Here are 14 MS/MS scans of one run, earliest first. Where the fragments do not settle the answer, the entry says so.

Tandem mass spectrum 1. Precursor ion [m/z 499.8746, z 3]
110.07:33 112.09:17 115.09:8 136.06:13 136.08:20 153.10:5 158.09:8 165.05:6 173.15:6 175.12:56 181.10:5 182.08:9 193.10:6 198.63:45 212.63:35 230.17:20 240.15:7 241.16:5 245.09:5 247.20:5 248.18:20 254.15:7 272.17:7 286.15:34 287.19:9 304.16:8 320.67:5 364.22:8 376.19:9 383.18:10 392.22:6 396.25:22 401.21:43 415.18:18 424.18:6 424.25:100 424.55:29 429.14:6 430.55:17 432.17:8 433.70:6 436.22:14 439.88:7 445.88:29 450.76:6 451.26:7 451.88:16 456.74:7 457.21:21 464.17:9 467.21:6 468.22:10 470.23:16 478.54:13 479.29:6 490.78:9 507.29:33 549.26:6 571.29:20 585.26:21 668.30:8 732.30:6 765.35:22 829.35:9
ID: [TMT6plex]-GHM[Oxidation]PM[Oxidation]DS[Phospho]PER [near certain]
Modified residues: a TMT 6/10/11-plex tag on the N-terminus, oxidation on M3, oxidation on M5 and phosphorylation on S7 | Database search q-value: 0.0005 | Measured neutral mass: 1496.602 Da
Ions assigned: y1 at 175.12 | y2 at 304.16 | y3 at 401.21 | y7^2 at 464.17 | b1 at 287.19 | b2 at 424.25 | b2^2 at 212.63 | b3 at 571.29 | b3^2 at 286.15 | y1-NH3 at 158.09 | y4-H3PO4 at 470.23 | y5-H3PO4 at 585.26 | y6-H3PO4 at 732.30 | y7-H3PO4 at 829.35 | y7-H3PO4^2 at 415.18 | y7-CH4SO^2 at 432.17 | b3-CH4SO at 507.29 | a2 at 396.25 | p-H3PO4^3 at 467.21 | p-CH4SO^3 at 478.54 | M[Oxidation]P internal at 245.09 | imm H at 110.07 | imm R-NH3 at 112.09 | intact tag at 230.17

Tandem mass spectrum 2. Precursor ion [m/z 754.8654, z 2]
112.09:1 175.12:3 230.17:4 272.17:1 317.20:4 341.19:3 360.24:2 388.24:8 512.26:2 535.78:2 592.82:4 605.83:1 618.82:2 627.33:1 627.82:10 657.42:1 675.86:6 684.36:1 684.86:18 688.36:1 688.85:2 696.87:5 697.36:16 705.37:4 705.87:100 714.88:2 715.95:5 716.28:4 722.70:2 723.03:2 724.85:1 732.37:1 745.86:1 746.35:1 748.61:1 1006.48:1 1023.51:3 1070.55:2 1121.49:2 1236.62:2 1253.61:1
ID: [TMT6plex]-SAPSGPMGRPS[Phospho]R [very likely]
Modified residues: a TMT 6/10/11-plex tag on the N-terminus and phosphorylation on S11 | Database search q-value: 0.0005 | Measured neutral mass: 1507.716 Da
Ions assigned: y1 at 175.12 | y10 at 1121.49 | b1 at 317.20 | b2 at 388.24 | b9 at 1070.55 | b9^2 at 535.78 | y3-H3PO4 at 341.19 | y10-H3PO4 at 1023.51 | y10-H3PO4^2 at 512.26 | b11-H3PO4^2 at 618.82 | a2 at 360.24 | p-H3PO4^2 at 705.87 | p-H2O^2 at 745.86 | p-NH3^2 at 746.35 | imm R-NH3 at 112.09 | intact tag at 230.17

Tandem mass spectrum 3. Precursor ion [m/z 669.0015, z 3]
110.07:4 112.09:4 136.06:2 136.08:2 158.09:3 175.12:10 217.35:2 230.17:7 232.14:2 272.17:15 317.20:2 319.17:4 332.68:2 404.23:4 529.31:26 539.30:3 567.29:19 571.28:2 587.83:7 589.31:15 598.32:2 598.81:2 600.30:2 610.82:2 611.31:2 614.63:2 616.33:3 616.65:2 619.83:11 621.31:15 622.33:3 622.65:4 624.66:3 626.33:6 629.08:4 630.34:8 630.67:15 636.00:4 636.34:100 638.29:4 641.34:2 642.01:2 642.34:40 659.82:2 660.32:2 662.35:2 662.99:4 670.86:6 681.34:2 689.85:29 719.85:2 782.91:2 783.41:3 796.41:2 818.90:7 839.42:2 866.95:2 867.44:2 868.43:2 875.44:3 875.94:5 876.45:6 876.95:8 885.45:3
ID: [TMT6plex]-SSYPPPSHRAS[Phospho]PLSGR [very likely]; else [TMT6plex]-SSYPPPS[Phospho]HRASPLSGR [long shot]
Too few site-determining ions to place the modification firmly.
Modified residues: a TMT 6/10/11-plex tag on the N-terminus and phosphorylation on S11 | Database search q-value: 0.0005 | Measured neutral mass: 2003.983 Da
Ions assigned (top candidate): y1 at 175.12 | y2 at 232.14 | y3 at 319.17 | y5 at 529.31 | y13^2 at 719.85 | b1 at 317.20 | b2 at 404.23 | b3 at 567.29 | b9^2 at 619.83 | y1-NH3 at 158.09 | y6-H3PO4 at 598.32 | y12-H3PO4^2 at 622.33 | y13-H3PO4^2 at 670.86 | b9-H2O^2 at 610.82 | b9-NH3^2 at 611.31 | b11-H3PO4^2 at 689.85 | b15-H3PO4^2 at 866.95 | a3 at 539.30 | p-H3PO4^3 at 636.34 | p-H2O^3 at 662.99 | imm H at 110.07 | imm R-NH3 at 112.09 | imm Y at 136.08 | intact tag at 230.17

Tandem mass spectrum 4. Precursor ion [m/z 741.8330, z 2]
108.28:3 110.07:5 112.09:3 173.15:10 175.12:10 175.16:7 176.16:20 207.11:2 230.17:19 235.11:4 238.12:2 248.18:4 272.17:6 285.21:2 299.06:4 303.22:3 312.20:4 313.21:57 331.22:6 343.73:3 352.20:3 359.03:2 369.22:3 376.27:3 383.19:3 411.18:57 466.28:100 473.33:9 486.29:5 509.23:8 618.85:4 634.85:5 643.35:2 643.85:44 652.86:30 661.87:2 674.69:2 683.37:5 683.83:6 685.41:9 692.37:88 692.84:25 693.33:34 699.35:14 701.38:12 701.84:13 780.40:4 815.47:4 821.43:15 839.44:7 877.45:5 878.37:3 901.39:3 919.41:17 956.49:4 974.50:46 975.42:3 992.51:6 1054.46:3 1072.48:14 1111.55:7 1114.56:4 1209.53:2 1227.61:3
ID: [TMT6plex]-T[Phospho]PPSSAS[Phospho]PPPR [very likely]; else [TMT6plex]-T[Phospho]PPSS[Phospho]ASPPPR [long shot]; else [TMT6plex]-T[Phospho]PPS[Phospho]SASPPPR [long shot]
Too few site-determining ions to place the modification firmly.
Modified residues: a TMT 6/10/11-plex tag on the N-terminus, phosphorylation on T1 and phosphorylation on S7 | Measured neutral mass: 1481.651 Da
Ions assigned (top candidate): y1 at 175.12 | y2 at 272.17 | y3 at 369.22 | y4 at 466.28 | y8 at 878.37 | y9 at 975.42 | y10 at 1072.48 | b1 at 411.18 | y3-NH3 at 352.20 | y8-H3PO4 at 780.40 | y9-H3PO4 at 877.45 | y10-H3PO4 at 974.50 | y10-H2O at 1054.46 | b7-H3PO4 at 919.41 | a1 at 383.19 | p-H3PO4^2 at 692.84 | imm R-NH3 at 112.09 | intact tag at 230.17

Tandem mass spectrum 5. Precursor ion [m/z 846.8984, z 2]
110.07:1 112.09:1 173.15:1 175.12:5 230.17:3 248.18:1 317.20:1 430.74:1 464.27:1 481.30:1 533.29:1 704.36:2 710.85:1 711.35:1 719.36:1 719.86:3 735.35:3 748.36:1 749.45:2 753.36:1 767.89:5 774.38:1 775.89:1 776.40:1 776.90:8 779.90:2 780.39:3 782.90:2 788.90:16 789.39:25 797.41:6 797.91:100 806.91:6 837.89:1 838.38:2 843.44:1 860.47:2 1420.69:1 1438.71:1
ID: [TMT6plex]-SFS[Phospho]SDRSNTLNR [likely]; else [TMT6plex]-SFSS[Phospho]DRSNTLNR [long shot]
Too few site-determining ions to place the modification firmly.
Measured neutral mass: 1691.782 Da
Ions assigned (top candidate): y1 at 175.12 | y6 at 704.36 | y7 at 860.47 | y7^2 at 430.74 | b1 at 317.20 | b2 at 464.27 | y7-NH3 at 843.44 | b3-H3PO4 at 533.29 | b5-H3PO4 at 735.35 | b11-H3PO4 at 1420.69 | b11-H3PO4^2 at 710.85 | p-H3PO4^2 at 797.91 | p-H2O^2 at 837.89 | p-NH3^2 at 838.38 | imm R-NH3 at 112.09 | intact tag at 230.17 | b11-H3PO4^2 M+1 at 711.35

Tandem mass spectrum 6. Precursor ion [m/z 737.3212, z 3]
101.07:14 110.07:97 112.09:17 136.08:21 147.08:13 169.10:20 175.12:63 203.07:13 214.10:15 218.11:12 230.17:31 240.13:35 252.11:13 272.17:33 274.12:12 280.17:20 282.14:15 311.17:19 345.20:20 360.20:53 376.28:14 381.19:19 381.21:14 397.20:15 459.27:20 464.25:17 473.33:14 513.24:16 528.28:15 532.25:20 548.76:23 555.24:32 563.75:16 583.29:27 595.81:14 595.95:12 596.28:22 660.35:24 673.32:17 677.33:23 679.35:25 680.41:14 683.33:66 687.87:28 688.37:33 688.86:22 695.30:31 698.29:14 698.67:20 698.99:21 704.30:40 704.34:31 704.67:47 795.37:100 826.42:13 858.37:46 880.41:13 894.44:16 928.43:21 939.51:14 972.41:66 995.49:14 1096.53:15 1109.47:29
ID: [TMT6plex]-TQS[Phospho]SM[Oxidation]QLHNYYGDANR [toss-up]; else [TMT6plex]-TQSS[Phospho]M[Oxidation]QLHNYYGDANR [long shot]
Too few site-determining ions to place the modification firmly.
Measured neutral mass: 2208.942 Da
Ions assigned (top candidate): y1 at 175.12 | y3 at 360.20 | y5 at 532.25 | y6 at 695.30 | y7 at 858.37 | y8 at 972.41 | y9 at 1109.47 | y9^2 at 555.24 | b2 at 459.27 | p-H3PO4^3 at 704.67 | imm Q at 101.07 | imm H at 110.07 | imm R-NH3 at 112.09 | imm Y at 136.08 | intact tag at 230.17

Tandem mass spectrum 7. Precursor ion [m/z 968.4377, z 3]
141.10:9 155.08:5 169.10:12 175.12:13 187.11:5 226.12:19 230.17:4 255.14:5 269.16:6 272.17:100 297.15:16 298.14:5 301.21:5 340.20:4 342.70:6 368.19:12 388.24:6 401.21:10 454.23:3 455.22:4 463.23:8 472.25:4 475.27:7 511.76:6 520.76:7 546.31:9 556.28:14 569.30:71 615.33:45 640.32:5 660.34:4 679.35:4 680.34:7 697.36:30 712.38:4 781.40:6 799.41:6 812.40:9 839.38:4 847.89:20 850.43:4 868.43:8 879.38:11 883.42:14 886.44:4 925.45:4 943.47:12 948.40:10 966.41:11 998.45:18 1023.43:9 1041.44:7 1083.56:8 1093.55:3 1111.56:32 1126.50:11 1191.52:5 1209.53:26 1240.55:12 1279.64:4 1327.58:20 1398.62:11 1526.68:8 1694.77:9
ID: [TMT6plex]-ASSAS[Phospho]PSSGPAPAGAASNQDADQPAEPR [near certain]
Modified residues: a TMT 6/10/11-plex tag on the N-terminus and phosphorylation on S5 | Measured neutral mass: 2902.291 Da
Ions assigned: y1 at 175.12 | y2 at 272.17 | y3 at 401.21 | y4 at 472.25 | y5 at 569.30 | y6 at 697.36 | y8 at 883.42 | y9 at 998.45 | y10 at 1126.50 | y11 at 1240.55 | y12 at 1327.58 | y13 at 1398.62 | y15 at 1526.68 | y17 at 1694.77 | y17^2 at 847.89 | b1 at 301.21 | b2 at 388.24 | b3 at 475.27 | b4 at 546.31 | b9 at 1041.44 | b11 at 1209.53 | y2-NH3 at 255.14 | y4-NH3 at 455.22 | y6-H2O at 679.35 | y6-NH3 at 680.34 | y17-NH3^2 at 839.38 | b5-H3PO4 at 615.33 | b6-H3PO4 at 712.38 | b7-H3PO4 at 799.41 | b7-H2O at 879.38 | b8-H3PO4 at 886.44 | b8-H2O at 966.41 | b9-H3PO4 at 943.47 | b9-H2O at 1023.43 | b11-H3PO4 at 1111.56 | b11-H2O at 1191.52 | b13-H3PO4 at 1279.64 | PA-CO internal at 141.10 | GP internal at 155.08 | PA internal at 169.10 | QP internal at 226.12 | QPA internal at 297.15 | PAE internal at 298.14 | PAGAA internal at 368.19 | intact tag at 230.17

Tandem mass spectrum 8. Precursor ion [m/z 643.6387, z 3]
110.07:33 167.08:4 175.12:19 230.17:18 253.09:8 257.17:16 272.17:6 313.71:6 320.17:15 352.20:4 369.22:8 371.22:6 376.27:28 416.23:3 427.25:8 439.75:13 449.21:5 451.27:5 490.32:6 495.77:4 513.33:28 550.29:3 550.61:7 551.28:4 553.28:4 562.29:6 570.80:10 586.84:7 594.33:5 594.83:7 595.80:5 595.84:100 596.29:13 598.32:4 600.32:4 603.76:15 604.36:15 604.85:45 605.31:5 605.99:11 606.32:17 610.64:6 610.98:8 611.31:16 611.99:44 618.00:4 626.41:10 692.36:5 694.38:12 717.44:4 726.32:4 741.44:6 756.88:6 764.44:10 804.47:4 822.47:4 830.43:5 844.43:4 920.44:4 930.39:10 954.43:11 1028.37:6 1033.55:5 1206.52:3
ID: [TMT6plex]-ADSQDS[Phospho]DPSLNNK[TMT6plex] [toss-up]; else [TMT6plex]-ADS[Phospho]QDSDPSLNNK[TMT6plex] [toss-up]
Too few site-determining ions to place the modification firmly.
Measured neutral mass: 1927.894 Da
Ions assigned (top candidate): y1 at 376.27 | y2 at 490.32 | y3 at 604.36 | y4 at 717.44 | y5 at 804.47 | y6^2 at 451.27 | b2 at 416.23 | b7 at 1028.37 | b7-H3PO4 at 930.39 | p-H3PO4^3 at 610.98 | intact tag at 230.17 | p-H3PO4^3 M+1 at 611.31

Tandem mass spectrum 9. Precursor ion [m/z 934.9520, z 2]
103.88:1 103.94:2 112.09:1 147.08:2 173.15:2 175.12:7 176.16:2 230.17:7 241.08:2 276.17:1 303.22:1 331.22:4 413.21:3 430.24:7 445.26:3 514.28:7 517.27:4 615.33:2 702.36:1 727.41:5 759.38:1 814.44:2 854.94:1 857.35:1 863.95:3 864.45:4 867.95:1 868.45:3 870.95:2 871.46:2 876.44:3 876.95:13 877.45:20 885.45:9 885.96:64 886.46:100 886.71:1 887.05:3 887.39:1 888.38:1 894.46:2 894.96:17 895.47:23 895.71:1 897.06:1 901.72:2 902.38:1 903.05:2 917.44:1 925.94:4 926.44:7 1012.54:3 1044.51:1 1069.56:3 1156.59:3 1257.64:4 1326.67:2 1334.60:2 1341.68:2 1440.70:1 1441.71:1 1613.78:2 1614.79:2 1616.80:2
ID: [TMT6plex]-TNS[Phospho]TSGPTSPLSPSAR [near certain]
Modified residues: a TMT 6/10/11-plex tag on the N-terminus and phosphorylation on S3 | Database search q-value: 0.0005 | Measured neutral mass: 1867.889 Da
Ions assigned: y1 at 175.12 | y4 at 430.24 | y5 at 517.27 | y7 at 727.41 | y8 at 814.44 | y10 at 1012.54 | y11 at 1069.56 | y12 at 1156.59 | y13 at 1257.64 | b1 at 331.22 | b2 at 445.26 | b6 at 857.35 | y4-NH3 at 413.21 | y14-H3PO4 at 1326.67 | y15-H3PO4 at 1440.70 | b3-H3PO4 at 514.28 | b4-H3PO4 at 615.33 | b5-H3PO4 at 702.36 | b6-H3PO4 at 759.38 | b9-H3PO4 at 1044.51 | b11-H2O at 1334.60 | b12-H3PO4 at 1341.68 | a1 at 303.22 | p-H3PO4^2 at 885.96 | p-H2O^2 at 925.94 | p-NH3^2 at 926.44 | imm R-NH3 at 112.09 | intact tag at 230.17 | p-H3PO4^2 M+1 at 886.46 | y15-H3PO4 M+1 at 1441.71

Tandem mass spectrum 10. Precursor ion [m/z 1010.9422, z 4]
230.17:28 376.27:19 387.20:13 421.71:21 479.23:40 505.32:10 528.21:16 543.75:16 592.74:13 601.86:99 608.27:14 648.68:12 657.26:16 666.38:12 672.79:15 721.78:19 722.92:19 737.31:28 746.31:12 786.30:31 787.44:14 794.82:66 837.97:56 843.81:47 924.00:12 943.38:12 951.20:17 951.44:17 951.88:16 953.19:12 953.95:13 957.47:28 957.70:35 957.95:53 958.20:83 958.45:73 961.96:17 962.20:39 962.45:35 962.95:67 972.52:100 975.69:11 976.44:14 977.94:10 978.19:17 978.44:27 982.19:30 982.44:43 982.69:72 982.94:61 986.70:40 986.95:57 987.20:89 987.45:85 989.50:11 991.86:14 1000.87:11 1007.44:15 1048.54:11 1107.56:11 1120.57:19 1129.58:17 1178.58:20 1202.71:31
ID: [TMT6plex]-EREES[Phospho]DEEEENGSTS[Phospho]PGDTELEPNK[TMT6plex]EEK[TMT6plex] [likely]; else [TMT6plex]-EREES[Phospho]DEEEENGS[Phospho]TSPGDTELEPNK[TMT6plex]EEK[TMT6plex] [long shot]; else [TMT6plex]-EREES[Phospho]DEEEENGST[Phospho]SPGDTELEPNK[TMT6plex]EEK[TMT6plex] [long shot]
Too few site-determining ions to place the modification firmly.
Measured neutral mass: 4039.740 Da
Ions assigned (top candidate): y1 at 376.27 | y2 at 505.32 | y6 at 1202.71 | y6^2 at 601.86 | y7^2 at 666.38 | y8^2 at 722.92 | y9^2 at 787.44 | y10^2 at 837.97 | y12^2 at 924.00 | y13^2 at 972.52 | y13^3 at 648.68 | y17^2 at 1178.58 | b4^2 at 387.20 | b6^2 at 528.21 | b7^2 at 592.74 | b8^2 at 657.26 | b9^2 at 721.78 | b10^2 at 786.30 | y17-H3PO4^2 at 1129.58 | b5-H3PO4^2 at 421.71 | b6-H3PO4^2 at 479.23 | b7-H3PO4^2 at 543.75 | b8-H3PO4^2 at 608.27 | b9-H3PO4^2 at 672.79 | b10-H3PO4^2 at 737.31 | intact tag at 230.17

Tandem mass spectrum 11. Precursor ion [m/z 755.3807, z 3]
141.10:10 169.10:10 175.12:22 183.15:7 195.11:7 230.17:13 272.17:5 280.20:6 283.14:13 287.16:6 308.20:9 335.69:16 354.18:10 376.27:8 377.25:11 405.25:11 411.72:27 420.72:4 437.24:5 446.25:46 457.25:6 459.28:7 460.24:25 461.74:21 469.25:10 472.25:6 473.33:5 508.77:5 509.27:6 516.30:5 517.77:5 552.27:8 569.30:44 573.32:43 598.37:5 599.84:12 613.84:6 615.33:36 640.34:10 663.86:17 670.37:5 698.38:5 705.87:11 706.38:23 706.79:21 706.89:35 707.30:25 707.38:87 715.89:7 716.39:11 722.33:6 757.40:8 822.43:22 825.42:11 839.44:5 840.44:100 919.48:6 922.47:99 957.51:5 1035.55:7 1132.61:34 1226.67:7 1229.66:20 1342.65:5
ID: [TMT6plex]-TQGGPST[Phospho]PPPLPANAPPAER [very likely]; else [TMT6plex]-TQGGPS[Phospho]TPPPLPANAPPAER [long shot]
Too few site-determining ions to place the modification firmly.
Modified residues: a TMT 6/10/11-plex tag on the N-terminus and phosphorylation on T7 | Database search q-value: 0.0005 | Measured neutral mass: 2263.120 Da
Ions assigned (top candidate): y1 at 175.12 | y4 at 472.25 | y5 at 569.30 | y6 at 640.34 | y8 at 825.42 | y9 at 922.47 | y9^2 at 461.74 | y10 at 1035.55 | y11 at 1132.61 | y12 at 1229.66 | y12^2 at 615.33 | y13^2 at 663.86 | b2 at 459.28 | b3 at 516.30 | b4 at 573.32 | b5 at 670.37 | b6 at 757.40 | b11 at 1342.65 | y5-NH3 at 552.27 | y10-H2O^2 at 509.27 | b7-H3PO4 at 840.44 | PA-CO internal at 141.10 | PA internal at 169.10 | PP internal at 195.11 | PAN internal at 283.14 | PPL internal at 308.20 | PANA internal at 354.18 | PPPL internal at 405.25 | intact tag at 230.17

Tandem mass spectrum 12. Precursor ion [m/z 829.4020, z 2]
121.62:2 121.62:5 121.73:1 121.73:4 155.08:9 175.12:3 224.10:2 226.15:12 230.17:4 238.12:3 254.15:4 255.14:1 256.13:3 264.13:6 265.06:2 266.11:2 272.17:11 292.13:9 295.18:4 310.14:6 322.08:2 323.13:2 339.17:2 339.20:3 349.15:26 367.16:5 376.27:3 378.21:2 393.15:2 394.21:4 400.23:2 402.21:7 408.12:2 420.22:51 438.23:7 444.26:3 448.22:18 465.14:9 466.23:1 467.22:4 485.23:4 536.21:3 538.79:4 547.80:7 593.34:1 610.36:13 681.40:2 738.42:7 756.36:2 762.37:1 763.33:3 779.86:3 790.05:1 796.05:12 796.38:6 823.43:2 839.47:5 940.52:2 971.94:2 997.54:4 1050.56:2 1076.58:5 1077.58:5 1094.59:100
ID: [Acetyl]-TS[Phospho]PGVPGTTGAPLQPR [very likely]; else [Acetyl]-T[Phospho]SPGVPGTTGAPLQPR [long shot]
Too few site-determining ions to place the modification firmly.
Modified residues: acetylation on the N-terminus and phosphorylation on S2 | Measured neutral mass: 1656.789 Da
Ions assigned (top candidate): y1 at 175.12 | y2 at 272.17 | y3 at 400.23 | y5 at 610.36 | y6 at 681.40 | y7 at 738.42 | y8 at 839.47 | y9 at 940.52 | y10 at 997.54 | y11 at 1094.59 | y11^2 at 547.80 | b3 at 408.12 | b4 at 465.14 | y2-NH3 at 255.14 | y5-NH3 at 593.34 | y11-H2O at 1076.58 | y11-H2O^2 at 538.79 | b3-H3PO4 at 310.14 | b4-H3PO4 at 367.16 | b5-H3PO4 at 466.23 | PG internal at 155.08 | PGT-H2O internal at 238.12 | PGV internal at 254.15 | PGT internal at 256.13 | S[Phospho]P internal at 265.06 | S[Phospho]PG internal at 322.08 | PLQ internal at 339.20 | PGTTGA internal at 485.23 | y11-H2O M+1 at 1077.58

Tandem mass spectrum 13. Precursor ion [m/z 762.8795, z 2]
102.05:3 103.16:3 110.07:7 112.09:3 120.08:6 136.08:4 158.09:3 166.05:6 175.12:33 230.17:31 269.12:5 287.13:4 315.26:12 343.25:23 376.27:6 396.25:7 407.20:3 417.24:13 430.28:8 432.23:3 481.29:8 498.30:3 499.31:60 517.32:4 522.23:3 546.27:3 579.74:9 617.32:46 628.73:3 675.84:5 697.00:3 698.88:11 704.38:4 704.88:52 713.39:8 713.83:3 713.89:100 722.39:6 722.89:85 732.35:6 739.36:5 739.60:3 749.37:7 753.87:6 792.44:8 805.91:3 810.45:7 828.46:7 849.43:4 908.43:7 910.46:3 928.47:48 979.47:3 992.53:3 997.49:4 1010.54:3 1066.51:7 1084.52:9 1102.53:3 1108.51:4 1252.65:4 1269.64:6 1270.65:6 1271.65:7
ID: [TMT6plex]-LSS[Phospho]PVDAEIER [near certain]
Modified residues: a TMT 6/10/11-plex tag on the N-terminus and phosphorylation on S3 | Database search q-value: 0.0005 | Measured neutral mass: 1523.744 Da
Ions assigned: y1 at 175.12 | y3 at 417.24 | y5 at 617.32 | y6 at 732.35 | y8 at 928.47 | b1 at 343.25 | b2 at 430.28 | b6 at 908.43 | b7 at 979.47 | b8 at 1108.51 | y1-NH3 at 158.09 | y2-NH3 at 287.13 | y7-H2O^2 at 407.20 | y8-H2O at 910.46 | y9-H3PO4 at 997.49 | y10-H3PO4 at 1084.52 | b3-H3PO4 at 499.31 | b6-H3PO4 at 810.45 | b8-H3PO4 at 1010.54 | b10-H3PO4 at 1252.65 | a1 at 315.26 | p-H3PO4^2 at 713.89 | p-H2O^2 at 753.87 | imm E at 102.05 | imm R-NH3 at 112.09 | intact tag at 230.17

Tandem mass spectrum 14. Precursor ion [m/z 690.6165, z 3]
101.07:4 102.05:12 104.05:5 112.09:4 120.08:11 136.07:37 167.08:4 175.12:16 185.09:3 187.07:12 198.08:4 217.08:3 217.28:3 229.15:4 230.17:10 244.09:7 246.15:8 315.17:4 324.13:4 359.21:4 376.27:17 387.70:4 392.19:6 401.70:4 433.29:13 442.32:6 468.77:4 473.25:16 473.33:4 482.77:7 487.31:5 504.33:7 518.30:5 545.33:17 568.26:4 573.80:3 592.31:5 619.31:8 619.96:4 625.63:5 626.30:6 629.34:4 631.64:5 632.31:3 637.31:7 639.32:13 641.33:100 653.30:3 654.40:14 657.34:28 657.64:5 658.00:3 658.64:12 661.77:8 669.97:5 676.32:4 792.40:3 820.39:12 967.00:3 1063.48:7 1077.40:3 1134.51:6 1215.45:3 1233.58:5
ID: [TMT6plex]-EGGPSYQDAVQS[Phospho]GS[Phospho]LEG [very likely]
Modified residues: a TMT 6/10/11-plex tag on the N-terminus, phosphorylation on S12 and phosphorylation on S14 | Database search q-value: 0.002 | Measured neutral mass: 2068.828 Da
Ions assigned: b1 at 359.21 | b3 at 473.25 | b5 at 657.34 | b6 at 820.39 | b8 at 1063.48 | b9 at 1134.51 | b10 at 1233.58 | y2-H2O at 187.07 | b5-H2O at 639.32 | a5 at 629.34 | a6 at 792.40 | imm Q at 101.07 | imm E at 102.05 | imm Y at 136.07 | intact tag at 230.17

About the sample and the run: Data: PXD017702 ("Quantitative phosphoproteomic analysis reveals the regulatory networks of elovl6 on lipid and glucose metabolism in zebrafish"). Taxonomy: Danio rerio. Recorded for this sample: material: liver; extract: IMAC phosphopeptide enrichment; tmt mix: wild type and elovl6 knockout livers. Digestion of the proteins employed trypsin. How were the spectra acquired? On Q Exactive Plus, using HCD.